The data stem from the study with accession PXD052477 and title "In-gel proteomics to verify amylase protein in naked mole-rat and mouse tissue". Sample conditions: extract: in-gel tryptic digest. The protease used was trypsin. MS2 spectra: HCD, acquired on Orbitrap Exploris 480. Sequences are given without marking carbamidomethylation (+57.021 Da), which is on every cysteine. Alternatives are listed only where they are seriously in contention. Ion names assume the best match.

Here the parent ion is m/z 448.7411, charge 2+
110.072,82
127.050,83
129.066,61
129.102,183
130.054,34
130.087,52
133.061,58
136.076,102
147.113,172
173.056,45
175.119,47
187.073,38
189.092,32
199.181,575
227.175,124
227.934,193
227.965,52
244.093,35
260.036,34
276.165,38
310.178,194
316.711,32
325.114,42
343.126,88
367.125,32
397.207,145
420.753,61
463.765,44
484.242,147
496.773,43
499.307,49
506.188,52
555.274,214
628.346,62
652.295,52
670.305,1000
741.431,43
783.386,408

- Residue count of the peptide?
  Number of residues: 8.

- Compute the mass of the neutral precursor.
  Taking the proton mass 1.00728 off the m/z and then multiplying by 2 gives 895.468 Da.

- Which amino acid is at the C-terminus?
  Lysine, i.e. K.

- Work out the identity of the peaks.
  147.113 = y1 +K; 310.178 = y2 +Y; 397.207 = y3 +S; 484.242 = y4 +S; 555.274 = y5 +A; 670.305 = y6 +D; 783.386 = y7 +L; 227.175 = b2 +LL; 129.102 = y1-H2O; 130.087 = y1-NH3; 652.295 = y6-H2O; 199.181 = a2; 187.073 = internal DA; 136.076 = imm. Y

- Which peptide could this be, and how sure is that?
  LLDASSYK (firm)

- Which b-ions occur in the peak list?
  b2.

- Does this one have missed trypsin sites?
  No.